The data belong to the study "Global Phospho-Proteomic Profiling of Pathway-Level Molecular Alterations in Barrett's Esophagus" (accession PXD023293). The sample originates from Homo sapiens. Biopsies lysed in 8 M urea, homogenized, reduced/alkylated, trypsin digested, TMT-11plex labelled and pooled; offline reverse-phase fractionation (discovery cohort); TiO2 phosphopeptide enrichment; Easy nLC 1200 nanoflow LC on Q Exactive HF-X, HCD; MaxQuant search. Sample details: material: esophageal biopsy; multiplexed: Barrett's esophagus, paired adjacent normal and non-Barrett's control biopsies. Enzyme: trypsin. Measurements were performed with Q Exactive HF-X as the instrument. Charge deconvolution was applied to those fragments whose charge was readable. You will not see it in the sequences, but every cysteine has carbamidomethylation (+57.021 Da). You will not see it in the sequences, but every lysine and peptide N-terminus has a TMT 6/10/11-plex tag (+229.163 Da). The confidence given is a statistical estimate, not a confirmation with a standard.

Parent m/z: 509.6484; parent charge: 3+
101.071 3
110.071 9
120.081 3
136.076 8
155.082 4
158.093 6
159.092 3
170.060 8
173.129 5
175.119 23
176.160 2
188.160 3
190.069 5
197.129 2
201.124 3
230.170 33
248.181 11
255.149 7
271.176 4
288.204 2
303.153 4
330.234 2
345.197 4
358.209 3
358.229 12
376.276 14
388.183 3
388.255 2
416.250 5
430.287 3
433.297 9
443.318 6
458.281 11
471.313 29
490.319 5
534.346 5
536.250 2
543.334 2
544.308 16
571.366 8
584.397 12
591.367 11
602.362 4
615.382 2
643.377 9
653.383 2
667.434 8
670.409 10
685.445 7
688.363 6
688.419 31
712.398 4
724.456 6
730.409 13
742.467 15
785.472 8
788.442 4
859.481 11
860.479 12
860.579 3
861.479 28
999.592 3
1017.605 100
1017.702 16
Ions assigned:
230.17 → intact tag
688.42 → y5
471.31 → b3
742.47 → b6
376.28 → y1
584.40 → b4
358.23 → b2
591.37 → y4
670.41 → y5-H2O
433.30 → y2
667.43 → b5-H2O
785.47 → y6
685.45 → b5
724.46 → b6-H2O
443.32 → a3
534.35 → y3
330.23 → a2
Match: GAILTGPPGTGK
Assignment confidence: high
Matched intensity: 36%
Order taken from the database: G1-A2